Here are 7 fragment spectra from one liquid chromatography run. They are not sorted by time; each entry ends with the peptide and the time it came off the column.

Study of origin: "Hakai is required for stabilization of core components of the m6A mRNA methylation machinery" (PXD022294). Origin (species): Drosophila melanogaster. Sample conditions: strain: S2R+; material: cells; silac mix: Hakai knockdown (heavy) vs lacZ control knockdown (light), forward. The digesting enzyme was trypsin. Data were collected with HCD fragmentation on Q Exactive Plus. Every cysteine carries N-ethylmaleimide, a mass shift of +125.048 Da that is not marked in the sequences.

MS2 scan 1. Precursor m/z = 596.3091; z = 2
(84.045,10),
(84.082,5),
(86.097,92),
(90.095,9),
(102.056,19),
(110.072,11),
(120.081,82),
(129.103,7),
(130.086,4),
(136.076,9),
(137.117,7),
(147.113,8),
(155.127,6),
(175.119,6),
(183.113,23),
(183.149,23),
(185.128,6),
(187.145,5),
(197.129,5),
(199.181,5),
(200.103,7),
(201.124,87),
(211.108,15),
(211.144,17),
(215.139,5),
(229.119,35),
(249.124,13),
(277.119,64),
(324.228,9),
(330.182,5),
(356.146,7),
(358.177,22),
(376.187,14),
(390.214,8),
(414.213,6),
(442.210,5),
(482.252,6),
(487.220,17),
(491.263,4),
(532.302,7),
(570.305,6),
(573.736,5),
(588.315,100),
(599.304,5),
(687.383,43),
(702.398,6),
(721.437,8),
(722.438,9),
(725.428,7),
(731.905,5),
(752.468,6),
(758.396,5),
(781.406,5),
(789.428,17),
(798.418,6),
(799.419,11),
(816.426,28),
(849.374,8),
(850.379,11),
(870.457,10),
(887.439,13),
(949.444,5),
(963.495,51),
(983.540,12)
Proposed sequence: EVFEVPTGWK [99%]
Marked peaks:
mz,ion
147.113,y1
390.214,y3
491.263,y4
588.315,y5
687.383,y6
816.426,y7
963.495,y8
482.252,y8++
229.119,b2
376.187,b3
129.103,y1-H2O
130.086,y1-NH3
570.305,y5-H2O
798.418,y7-H2O
211.108,b2-H2O
358.177,b3-H2O
487.220,b4-H2O
102.056,a1
201.124,a2
197.129,internal VP
249.124,internal FE-CO
277.119,internal FE
442.210,internal PTGW
84.045,Imm-E-H2O
84.082,Imm-K-NH3
120.081,Imm-F
tR = 104.3 min

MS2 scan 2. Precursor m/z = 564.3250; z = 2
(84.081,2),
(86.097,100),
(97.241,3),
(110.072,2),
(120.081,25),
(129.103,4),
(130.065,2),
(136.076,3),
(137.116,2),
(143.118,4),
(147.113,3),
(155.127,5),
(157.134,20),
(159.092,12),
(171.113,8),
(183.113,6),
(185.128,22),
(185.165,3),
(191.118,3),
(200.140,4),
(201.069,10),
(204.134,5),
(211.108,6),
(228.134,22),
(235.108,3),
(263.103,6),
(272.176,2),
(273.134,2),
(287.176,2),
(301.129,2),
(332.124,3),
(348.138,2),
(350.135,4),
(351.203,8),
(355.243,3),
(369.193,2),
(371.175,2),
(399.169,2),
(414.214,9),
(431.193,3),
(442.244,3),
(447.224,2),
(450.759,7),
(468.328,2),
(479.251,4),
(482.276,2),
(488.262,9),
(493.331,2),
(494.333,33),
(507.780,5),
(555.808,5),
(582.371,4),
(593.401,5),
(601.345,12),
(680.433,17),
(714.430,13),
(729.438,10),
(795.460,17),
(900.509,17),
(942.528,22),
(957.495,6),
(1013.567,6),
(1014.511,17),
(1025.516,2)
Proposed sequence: LNWILHFGK [99%]
Marked peaks:
mz,ion
147.113,y1
204.134,y2
351.203,y3
488.262,y4
601.345,y5
714.430,y6
900.509,y7
450.759,y7++
507.780,y8++
228.134,b2
414.214,b3
129.103,y1-H2O
442.244,y7-NH3++
211.108,b2-NH3
200.140,a2
555.808,prec-NH3++
273.134,internal NW-CO
301.129,internal NW
84.081,Imm-K-NH3
86.097,Imm-L/I
110.072,Imm-H
120.081,Imm-F
159.092,Imm-W
tR = 110.6 min

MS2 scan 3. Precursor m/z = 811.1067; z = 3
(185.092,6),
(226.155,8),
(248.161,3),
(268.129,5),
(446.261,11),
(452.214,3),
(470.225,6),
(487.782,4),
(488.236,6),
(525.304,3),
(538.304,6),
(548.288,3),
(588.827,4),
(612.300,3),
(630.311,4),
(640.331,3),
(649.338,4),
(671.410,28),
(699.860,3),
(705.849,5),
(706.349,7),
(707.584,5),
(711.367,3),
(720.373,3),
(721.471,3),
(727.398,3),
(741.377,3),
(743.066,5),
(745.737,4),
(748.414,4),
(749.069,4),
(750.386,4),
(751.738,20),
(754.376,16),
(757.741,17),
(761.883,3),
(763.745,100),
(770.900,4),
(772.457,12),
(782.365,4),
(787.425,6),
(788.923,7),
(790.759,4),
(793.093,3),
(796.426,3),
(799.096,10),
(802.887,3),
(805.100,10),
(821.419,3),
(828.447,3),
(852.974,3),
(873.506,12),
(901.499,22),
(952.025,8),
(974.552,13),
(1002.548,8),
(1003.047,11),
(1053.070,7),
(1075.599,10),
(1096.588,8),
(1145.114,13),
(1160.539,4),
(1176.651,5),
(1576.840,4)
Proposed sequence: AAPSTTTPKPTTTTTTTTPKPTTK [99%]
Marked peaks:
mz,ion
248.161,y2
446.261,y4
671.410,y6
772.457,y7
873.506,y8
974.552,y9
487.782,y9++
1075.599,y10
538.304,y10++
1176.651,y11
588.827,y11++
1576.840,y15
788.923,y15++
852.974,y16++
901.499,y17++
952.025,y18++
1002.548,y19++
1053.070,y20++
1096.588,y21++
1145.114,y22++
763.745,y22+++
787.425,y23+++
630.311,b7
612.300,b7-H2O
720.373,b15-H2O++
770.900,b16-H2O++
821.419,b17-H2O++
805.100,prec-H2O+++
185.092,internal PS
226.155,internal PK
488.236,internal PSTTT
525.304,internal PKPTT
1003.047,y19++ M+1
tR = 32.6 min

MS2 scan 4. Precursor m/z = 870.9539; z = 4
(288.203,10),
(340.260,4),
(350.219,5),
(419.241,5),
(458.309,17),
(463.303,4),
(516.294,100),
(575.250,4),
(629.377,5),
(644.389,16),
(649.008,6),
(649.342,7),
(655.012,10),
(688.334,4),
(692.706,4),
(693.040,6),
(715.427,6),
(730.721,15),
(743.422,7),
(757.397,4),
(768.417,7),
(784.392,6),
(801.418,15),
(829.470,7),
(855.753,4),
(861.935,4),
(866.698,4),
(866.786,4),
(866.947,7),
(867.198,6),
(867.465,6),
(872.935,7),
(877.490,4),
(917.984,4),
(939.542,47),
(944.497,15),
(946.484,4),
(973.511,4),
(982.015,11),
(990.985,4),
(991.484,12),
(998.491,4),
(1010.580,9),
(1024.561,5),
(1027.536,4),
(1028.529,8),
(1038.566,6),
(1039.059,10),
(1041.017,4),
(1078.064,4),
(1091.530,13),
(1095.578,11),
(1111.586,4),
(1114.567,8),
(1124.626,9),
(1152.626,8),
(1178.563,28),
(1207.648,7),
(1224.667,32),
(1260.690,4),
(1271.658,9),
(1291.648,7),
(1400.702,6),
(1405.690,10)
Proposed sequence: HVILGTQQFKPHEFATQINLSM[Oxidation]DNAWGILR [99%]
Marked peaks:
mz,ion
288.203,y2
458.309,y4
644.389,y5
715.427,y6
829.470,y7
944.497,y8
1091.530,y9
1178.563,y10
1291.648,y11
1405.690,y12
350.219,b3
463.303,b4
877.490,b8
1024.561,b9
867.465,b15++
917.984,b16++
982.015,b17++
655.012,b17+++
692.706,b18+++
1095.578,b19++
730.721,b19+++
768.417,b20+++
1027.536,y9-CH4SO
1114.567,y10-CH4SO
866.698,prec-NH3++++
693.040,b18+++ M+1
866.947,prec-NH3++++ M+1
867.198,prec-NH3++++ M+2
Apparently also in the isolation window: ILLEM[Oxidation]NAPVNIPPFR, 2+, precursor 870.48. Ions: b3 340.260, y3 419.241, y4 516.294, y5 629.377, y6 743.422, b7 801.418, y8 939.542, y9 1010.580, b10 1111.586, y10 1124.626, b11 1224.667, y11 1271.658, y12 1400.702
tR = 129.3 min

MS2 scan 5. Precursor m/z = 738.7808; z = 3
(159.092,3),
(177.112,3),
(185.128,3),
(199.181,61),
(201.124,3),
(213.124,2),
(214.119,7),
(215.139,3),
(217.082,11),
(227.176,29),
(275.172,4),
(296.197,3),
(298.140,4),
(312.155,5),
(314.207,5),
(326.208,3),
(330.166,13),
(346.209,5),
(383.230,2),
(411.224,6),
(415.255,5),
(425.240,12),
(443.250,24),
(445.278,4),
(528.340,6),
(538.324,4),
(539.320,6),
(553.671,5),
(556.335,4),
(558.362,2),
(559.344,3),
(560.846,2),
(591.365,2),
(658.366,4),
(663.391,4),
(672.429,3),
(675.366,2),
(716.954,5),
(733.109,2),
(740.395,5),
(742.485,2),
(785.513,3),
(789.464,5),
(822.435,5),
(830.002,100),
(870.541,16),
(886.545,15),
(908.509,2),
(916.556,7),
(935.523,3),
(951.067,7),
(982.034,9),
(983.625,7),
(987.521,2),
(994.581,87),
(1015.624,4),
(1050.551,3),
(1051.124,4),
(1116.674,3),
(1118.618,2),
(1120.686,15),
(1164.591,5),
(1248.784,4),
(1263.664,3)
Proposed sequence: LISEIPEALKHLGAALIVAGAK [99%]
Marked peaks:
mz,ion
275.172,y3
346.209,y4
445.278,y5
558.362,y6
742.485,y8
870.541,y10
983.625,y11
1120.686,y12
560.846,y12++
1248.784,y13
716.954,y15++
830.002,y17++
886.545,y18++
951.067,y19++
994.581,y20++
663.391,y20+++
1051.124,y21++
227.176,b2
314.207,b3
443.250,b4
556.335,b5
201.124,y2-NH3
296.197,b3-H2O
425.240,b4-H2O
538.324,b5-H2O
199.181,a2
415.255,a4
528.340,a5
733.109,prec-NH3+++
185.128,internal AL
217.082,internal SE
298.140,internal PEA
312.155,internal ISE-H2O
330.166,internal ISE
411.224,internal IPEA
539.320,internal PEALK
tR = 151.3 min

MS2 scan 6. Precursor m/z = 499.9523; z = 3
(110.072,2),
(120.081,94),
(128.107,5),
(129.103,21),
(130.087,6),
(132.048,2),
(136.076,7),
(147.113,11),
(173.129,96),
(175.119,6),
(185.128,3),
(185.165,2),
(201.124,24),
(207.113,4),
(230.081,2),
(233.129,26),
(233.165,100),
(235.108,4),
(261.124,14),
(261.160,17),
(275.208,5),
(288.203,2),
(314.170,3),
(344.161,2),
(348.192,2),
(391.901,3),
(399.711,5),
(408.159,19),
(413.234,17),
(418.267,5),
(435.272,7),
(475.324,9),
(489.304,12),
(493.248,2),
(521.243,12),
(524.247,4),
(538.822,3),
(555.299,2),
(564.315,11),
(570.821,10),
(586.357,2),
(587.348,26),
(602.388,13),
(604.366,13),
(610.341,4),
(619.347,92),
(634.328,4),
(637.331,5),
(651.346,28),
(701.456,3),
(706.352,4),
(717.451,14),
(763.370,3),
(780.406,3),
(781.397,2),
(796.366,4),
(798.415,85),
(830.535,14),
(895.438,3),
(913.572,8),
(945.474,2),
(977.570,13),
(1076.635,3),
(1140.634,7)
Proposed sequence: FIPYM[Oxidation]ILESLKK [99%]
Marked peaks:
mz,ion
147.113,y1
275.208,y2
475.324,y4
604.366,y5
717.451,y6
830.535,y7
977.570,y8
1140.634,y9
570.821,y9++
619.347,y10++
413.234,y10+++
261.160,b2
781.397,b6
129.103,y1-H2O
130.087,y1-NH3
586.357,y5-H2O
913.572,y8-CH4SO
1076.635,y9-CH4SO
538.822,y9-CH4SO++
587.348,y10-CH4SO++
610.341,y10-H2O++
233.165,a2
233.129,internal PY-CO
261.124,internal PY
408.159,internal PYM[Oxidation]
521.243,internal IPYM[Oxidation]
634.328,internal PYM[Oxidation]IL
763.370,internal PYM[Oxidation]ILE
120.081,Imm-F
136.076,Imm-Y
Apparently also in the isolation window: SIFSEFLR, 2+, precursor 499.77. Ions: y1 175.119, b2 201.124, y2 288.203, b3 348.192, y3 435.272, y4 564.315, y5 651.346, y6 798.415
tR = 128.5 min

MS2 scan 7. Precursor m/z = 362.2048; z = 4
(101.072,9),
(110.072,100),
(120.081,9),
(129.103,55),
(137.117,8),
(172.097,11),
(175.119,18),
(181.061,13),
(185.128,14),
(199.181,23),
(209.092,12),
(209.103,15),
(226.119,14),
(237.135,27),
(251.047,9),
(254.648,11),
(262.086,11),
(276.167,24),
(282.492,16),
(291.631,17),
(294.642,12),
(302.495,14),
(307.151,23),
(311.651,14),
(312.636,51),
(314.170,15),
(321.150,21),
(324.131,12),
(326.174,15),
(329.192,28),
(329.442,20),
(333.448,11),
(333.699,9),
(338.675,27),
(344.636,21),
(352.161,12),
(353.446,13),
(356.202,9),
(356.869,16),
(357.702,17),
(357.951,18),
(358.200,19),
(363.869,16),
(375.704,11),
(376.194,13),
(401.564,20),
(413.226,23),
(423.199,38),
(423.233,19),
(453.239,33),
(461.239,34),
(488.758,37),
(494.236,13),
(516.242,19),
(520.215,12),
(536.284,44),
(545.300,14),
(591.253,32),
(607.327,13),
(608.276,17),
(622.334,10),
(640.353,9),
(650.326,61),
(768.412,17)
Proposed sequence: DKLIAHQQVHTR [99%]
Marked peaks:
mz,ion
175.119,y1
276.167,y2
413.226,y3
640.353,y5
768.412,y6
453.239,y7++
302.495,y7+++
488.758,y8++
326.174,y8+++
545.300,y9++
363.869,y9+++
401.564,y10+++
333.448,y11++++
375.704,y6-H2O++
376.194,y6-NH3++
226.119,b2-H2O
357.702,prec-H2O++++
357.951,prec-NH3++++
101.072,Imm-Q
110.072,Imm-H
333.699,y11++++ M+1
358.200,prec-NH3++++ M+1
tR = 16.3 min